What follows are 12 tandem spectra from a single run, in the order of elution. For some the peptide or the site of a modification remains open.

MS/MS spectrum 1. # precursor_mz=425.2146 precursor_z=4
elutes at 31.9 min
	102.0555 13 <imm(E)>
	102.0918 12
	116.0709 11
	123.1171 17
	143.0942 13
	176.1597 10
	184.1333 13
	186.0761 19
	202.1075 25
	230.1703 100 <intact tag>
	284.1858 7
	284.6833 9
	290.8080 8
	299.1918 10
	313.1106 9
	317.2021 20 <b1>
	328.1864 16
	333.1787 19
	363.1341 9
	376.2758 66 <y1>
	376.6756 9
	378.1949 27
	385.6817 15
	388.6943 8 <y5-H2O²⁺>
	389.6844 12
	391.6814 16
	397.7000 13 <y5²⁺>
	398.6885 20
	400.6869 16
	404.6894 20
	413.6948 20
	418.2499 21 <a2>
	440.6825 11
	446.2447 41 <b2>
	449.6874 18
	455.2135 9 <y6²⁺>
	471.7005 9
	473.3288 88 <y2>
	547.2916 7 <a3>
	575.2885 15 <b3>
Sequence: [+229.1629]-SEETLDEGPPK[+229.1629] + a calcium ion in place of two protons (+37.947 Da) (site open) (90%)
Protein's organism: Mus musculus
Measured neutral mass: 1696.829 Da

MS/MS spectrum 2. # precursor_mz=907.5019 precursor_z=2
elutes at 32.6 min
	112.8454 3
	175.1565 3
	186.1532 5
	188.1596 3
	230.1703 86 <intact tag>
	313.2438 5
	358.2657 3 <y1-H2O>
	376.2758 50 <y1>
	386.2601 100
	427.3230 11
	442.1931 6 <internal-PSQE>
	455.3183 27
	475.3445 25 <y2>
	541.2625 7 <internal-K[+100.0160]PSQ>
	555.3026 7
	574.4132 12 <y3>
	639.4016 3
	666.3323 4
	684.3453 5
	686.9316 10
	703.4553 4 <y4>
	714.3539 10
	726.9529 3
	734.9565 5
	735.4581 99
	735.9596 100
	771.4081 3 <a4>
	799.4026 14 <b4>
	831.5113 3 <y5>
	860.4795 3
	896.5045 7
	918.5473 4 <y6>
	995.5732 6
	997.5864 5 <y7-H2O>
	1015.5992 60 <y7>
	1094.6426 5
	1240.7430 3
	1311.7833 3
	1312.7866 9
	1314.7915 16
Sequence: [+229.1629]-EDPK[+100.0160]PSQEVVK[+229.1629] (60%)
Measured neutral mass: 1812.989 Da

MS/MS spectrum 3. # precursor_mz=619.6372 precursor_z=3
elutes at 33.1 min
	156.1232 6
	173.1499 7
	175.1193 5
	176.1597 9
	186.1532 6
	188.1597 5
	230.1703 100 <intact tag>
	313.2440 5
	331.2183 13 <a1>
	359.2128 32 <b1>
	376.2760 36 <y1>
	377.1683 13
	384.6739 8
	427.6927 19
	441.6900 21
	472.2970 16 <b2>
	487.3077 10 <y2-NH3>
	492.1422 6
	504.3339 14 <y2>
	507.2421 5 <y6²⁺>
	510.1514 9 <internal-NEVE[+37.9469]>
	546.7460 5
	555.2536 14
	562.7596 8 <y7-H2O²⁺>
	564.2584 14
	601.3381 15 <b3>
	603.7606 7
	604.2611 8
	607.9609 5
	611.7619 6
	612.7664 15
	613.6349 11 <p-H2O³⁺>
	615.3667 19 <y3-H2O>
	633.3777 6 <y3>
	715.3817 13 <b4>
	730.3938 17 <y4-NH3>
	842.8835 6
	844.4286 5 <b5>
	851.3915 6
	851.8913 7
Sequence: [+229.1629]-ELENEVENEQK[+229.1629] + a calcium ion in place of two protons (+37.947 Da) (site open) (90%)
Measured neutral mass: 1855.890 Da

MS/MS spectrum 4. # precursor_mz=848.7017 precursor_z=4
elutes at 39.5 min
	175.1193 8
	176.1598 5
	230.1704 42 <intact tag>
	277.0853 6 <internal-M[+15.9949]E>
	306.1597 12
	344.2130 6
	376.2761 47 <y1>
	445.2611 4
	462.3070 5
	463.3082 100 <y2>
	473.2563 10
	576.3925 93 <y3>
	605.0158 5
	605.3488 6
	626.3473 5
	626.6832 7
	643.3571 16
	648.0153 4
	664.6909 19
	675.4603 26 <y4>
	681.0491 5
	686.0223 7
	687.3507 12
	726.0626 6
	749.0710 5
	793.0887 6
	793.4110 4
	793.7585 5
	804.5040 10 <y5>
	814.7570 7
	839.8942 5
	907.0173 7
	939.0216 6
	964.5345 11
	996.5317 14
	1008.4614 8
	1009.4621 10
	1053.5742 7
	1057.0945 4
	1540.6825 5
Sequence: [+229.1629]-EK[+229.1629]SEM[+31.9898]K[+229.1629]M[+15.9949]EIDDLASNMEVISK[+229.1629] (15%); [+229.1629]-EK[+229.1629]SEM[+31.9898]K[+229.1629]MEIDDLASNM[+15.9949]EVISK[+229.1629] (10%); [+229.1629]-EK[+229.1629]SEMK[+229.1629]M[+31.9898]EIDDLASNM[+15.9949]EVISK[+229.1629] (10%)
Same sequence; the site is what is uncertain.
Measured neutral mass: 3390.778 Da

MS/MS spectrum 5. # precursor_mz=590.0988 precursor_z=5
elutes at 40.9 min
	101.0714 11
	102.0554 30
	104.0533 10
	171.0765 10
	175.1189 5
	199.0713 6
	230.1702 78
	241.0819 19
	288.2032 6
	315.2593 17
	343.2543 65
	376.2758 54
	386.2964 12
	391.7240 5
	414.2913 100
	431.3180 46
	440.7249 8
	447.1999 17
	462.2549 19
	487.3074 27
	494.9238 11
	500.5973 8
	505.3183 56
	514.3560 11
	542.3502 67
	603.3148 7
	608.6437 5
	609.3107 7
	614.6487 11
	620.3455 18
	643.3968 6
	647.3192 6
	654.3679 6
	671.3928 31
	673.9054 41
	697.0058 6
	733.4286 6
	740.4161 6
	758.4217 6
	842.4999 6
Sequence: not identified
Measured neutral mass: 2945.458 Da

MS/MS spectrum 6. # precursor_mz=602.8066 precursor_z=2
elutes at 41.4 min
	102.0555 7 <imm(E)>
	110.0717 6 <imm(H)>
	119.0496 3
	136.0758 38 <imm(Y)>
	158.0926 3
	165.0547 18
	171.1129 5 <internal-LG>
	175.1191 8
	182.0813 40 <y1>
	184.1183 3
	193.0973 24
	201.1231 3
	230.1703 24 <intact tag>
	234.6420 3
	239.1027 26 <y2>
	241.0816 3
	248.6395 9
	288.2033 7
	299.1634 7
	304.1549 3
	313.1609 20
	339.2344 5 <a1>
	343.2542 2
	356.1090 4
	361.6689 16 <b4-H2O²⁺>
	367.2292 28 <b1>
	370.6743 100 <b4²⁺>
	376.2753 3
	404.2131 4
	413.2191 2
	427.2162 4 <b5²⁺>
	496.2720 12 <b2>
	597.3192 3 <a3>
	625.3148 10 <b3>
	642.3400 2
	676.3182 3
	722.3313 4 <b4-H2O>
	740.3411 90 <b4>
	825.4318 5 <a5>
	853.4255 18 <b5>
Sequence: [+229.1629]-HEEDLLGY (99%)
Mods: a TMT 6/10/11-plex tag on the N-terminus
Molecular formula: C51[13C]4H82N11[15N]O18
Protein's organism: Mus musculus
Measured neutral mass: 1203.599 Da
Residues whose order the peaks leave open: none

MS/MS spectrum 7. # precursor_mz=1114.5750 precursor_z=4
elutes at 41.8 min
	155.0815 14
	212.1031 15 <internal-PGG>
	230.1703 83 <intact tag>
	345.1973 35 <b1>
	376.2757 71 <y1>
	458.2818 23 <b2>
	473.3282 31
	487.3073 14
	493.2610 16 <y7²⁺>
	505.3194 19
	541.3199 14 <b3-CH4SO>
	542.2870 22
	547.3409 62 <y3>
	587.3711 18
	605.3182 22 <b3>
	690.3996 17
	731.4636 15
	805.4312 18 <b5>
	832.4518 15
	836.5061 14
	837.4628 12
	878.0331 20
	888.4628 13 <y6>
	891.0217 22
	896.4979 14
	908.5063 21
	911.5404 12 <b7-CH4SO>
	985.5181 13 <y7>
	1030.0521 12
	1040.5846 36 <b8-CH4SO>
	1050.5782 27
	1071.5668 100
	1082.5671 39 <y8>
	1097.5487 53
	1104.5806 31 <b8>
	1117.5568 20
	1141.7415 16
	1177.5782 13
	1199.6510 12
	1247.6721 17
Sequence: [+229.1629]-DIM[+15.9949]LSLGEPGGAGENGESPPEDEK[+229.1629]K[+229.1629]EPPPEDGNK[+229.1629] via the M+3 peak (80%); [+229.1629]-DIM[+15.9949]LSLGEPGGAGEN[+0.9840]GESPPEDEK[+229.1629]K[+229.1629]EPPPEDGNK[+229.1629] via the M+2 peak (5%)
The 1 Da shift has two readings: isotope or deamidation.
Protein's organism: Mus musculus
Measured neutral mass: 4454.271 Da (M+3 peak)

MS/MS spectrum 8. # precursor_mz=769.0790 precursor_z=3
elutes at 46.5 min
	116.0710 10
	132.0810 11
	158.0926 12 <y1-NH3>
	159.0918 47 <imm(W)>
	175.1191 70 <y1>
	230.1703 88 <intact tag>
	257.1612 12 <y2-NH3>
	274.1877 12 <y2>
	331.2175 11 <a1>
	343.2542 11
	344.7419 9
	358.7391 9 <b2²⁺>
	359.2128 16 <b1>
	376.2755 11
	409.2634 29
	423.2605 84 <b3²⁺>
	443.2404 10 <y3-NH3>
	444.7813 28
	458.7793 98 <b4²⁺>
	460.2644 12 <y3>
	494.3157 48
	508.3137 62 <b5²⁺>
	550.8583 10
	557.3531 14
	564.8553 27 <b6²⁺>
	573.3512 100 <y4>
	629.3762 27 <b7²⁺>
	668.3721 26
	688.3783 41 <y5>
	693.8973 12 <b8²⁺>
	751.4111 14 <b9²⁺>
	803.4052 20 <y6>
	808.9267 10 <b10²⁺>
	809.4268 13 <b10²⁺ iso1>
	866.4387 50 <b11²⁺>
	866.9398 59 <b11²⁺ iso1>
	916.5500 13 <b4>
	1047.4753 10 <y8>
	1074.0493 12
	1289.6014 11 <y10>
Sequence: [+229.1629]-EK[+229.1629]EAVLEEDDDLWVR via the M+1 peak (99%)
Mods: a TMT 6/10/11-plex tag on the N-terminus and a TMT 6/10/11-plex tag on K2
Molecular formula: C96[13C]8H164N22[15N]2O34
Protein's organism: Mus musculus
Measured neutral mass: 2304.215 Da (M+1 peak)
Residues whose order the peaks leave open: none

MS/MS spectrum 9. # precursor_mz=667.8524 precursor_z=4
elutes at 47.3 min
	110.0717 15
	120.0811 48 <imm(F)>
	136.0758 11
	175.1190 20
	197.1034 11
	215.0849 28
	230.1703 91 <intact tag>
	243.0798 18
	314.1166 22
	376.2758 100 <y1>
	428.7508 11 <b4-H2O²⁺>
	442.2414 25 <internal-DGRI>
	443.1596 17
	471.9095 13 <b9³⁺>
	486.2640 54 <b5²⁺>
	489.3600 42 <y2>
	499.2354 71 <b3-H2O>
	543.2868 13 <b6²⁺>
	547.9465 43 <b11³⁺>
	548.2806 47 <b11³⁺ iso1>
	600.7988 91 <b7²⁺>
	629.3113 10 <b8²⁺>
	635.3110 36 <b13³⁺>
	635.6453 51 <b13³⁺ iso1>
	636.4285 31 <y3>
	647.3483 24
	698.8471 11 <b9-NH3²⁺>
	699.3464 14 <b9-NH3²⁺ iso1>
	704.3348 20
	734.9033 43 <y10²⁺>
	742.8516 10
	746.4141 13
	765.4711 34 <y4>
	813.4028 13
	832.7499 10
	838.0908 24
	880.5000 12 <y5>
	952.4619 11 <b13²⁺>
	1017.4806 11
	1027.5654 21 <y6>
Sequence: [+229.1629]-DGDK[+229.1629]N[-17.0265]NDGRIDFDEFLK[+229.1629] (60%); [+229.1629]-DGDK[+229.1629]NN[-17.0265]DGRIDFDEFLK[+229.1629] (10%)
Same sequence; the site is what is uncertain.
Measured neutral mass: 2667.380 Da

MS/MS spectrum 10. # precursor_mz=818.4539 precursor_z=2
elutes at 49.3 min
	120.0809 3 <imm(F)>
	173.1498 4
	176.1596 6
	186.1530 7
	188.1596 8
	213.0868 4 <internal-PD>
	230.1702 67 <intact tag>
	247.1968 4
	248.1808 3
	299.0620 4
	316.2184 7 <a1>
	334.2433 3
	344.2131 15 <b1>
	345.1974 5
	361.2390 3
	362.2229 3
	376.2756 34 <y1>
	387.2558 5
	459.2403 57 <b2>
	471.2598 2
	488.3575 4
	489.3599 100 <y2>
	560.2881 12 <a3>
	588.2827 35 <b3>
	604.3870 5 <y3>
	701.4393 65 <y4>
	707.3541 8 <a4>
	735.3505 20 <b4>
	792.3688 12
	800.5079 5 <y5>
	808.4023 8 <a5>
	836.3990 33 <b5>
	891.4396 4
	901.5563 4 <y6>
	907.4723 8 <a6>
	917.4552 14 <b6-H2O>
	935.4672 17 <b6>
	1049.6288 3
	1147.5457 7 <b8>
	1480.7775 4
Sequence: [+229.1629]-NN[+0.9840]EFTVPDLK[+229.1629] (80%); [+229.1629]-N[+0.9840]NEFTVPDLK[+229.1629] (20%)
Same sequence; the site is what is uncertain.
Protein's organism: Mus musculus
Measured neutral mass: 1634.893 Da

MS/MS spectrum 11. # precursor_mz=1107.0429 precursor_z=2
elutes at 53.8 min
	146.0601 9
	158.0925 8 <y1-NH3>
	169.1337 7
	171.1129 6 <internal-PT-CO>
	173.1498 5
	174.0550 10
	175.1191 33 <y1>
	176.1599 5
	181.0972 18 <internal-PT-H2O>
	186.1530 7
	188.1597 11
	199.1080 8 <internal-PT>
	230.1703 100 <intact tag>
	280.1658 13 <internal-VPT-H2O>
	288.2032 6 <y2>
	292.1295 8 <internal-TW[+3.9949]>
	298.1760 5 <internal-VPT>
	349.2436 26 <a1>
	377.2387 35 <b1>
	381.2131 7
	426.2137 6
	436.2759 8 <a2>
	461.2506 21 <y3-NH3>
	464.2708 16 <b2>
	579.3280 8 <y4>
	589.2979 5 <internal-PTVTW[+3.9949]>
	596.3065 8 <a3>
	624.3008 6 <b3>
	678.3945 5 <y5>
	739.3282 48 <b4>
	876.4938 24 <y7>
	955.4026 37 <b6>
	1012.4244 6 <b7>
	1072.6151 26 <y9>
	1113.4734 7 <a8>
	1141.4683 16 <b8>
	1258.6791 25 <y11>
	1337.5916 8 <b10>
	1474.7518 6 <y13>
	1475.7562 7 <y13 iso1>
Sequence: [+229.1629]-FSC[+57.0215]DTDGEPVPTVTW[+3.9949]LR (90%)
Mods: a TMT 6/10/11-plex tag on the N-terminus, carbamidomethylation on C3 and oxidation to kynurenine on W15
Molecular formula: C94[13C]4H150N23[15N]O32S
Protein's organism: Mus musculus
Measured neutral mass: 2212.071 Da
Residues whose order the peaks leave open: T5-D6, P9-V10, P11-T12, T14-W15

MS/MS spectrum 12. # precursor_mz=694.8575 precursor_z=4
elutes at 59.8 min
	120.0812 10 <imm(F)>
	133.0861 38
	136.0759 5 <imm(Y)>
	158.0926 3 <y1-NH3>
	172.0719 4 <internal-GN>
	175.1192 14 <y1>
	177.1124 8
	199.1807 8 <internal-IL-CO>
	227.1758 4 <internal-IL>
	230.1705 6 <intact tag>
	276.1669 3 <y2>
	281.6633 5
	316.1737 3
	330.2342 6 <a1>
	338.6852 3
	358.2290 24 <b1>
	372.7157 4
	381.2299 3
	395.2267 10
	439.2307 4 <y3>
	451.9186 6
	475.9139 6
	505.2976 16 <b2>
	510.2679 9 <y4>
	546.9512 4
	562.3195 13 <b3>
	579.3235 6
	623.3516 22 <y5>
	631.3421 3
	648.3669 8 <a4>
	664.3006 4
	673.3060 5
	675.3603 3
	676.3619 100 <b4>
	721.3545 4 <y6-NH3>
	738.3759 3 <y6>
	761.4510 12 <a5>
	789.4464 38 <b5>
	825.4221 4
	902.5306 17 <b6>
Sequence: [+229.1629]-QFGNILILSGDVNLAESDLAYTR with a calcium ion in place of two protons (+37.947 Da) (unlocalised) (90%)
Protein's organism: Mus musculus
Measured neutral mass: 2775.401 Da

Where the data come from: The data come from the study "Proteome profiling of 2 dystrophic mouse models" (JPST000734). Organism(s): Mus musculus. Peptides were produced with trypsin as the protease. Instrument: Q Exactive; fragmentation: HCD.